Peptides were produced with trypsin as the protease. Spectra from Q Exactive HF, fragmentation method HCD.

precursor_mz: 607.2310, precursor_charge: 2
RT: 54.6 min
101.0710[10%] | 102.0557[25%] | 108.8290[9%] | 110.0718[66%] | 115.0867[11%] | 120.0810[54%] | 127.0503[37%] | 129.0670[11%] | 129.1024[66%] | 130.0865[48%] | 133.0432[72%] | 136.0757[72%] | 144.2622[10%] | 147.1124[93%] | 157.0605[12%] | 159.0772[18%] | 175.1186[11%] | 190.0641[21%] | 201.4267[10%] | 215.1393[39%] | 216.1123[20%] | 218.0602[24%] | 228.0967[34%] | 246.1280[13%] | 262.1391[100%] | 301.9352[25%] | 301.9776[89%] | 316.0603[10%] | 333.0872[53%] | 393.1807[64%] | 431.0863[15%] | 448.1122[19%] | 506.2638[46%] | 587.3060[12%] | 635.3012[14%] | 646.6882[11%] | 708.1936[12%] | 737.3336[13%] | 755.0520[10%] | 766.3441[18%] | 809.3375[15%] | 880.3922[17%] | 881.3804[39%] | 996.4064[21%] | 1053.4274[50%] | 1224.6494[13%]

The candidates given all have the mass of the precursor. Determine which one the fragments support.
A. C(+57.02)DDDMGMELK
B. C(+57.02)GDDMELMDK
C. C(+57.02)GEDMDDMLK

B

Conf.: high, 99%
Peaks accounted for:
mz,ion
102.06,imm(E)
129.10,y1-H2O
130.09,y1-NH3
133.04,a1
147.11,y1
190.06,a2
218.06,b2
262.14,y2
333.09,b3
393.18,y3
448.11,b4
506.26,y4
635.30,y5
708.19,b6
766.34,y6
881.38,y7
996.41,y8
1053.43,y9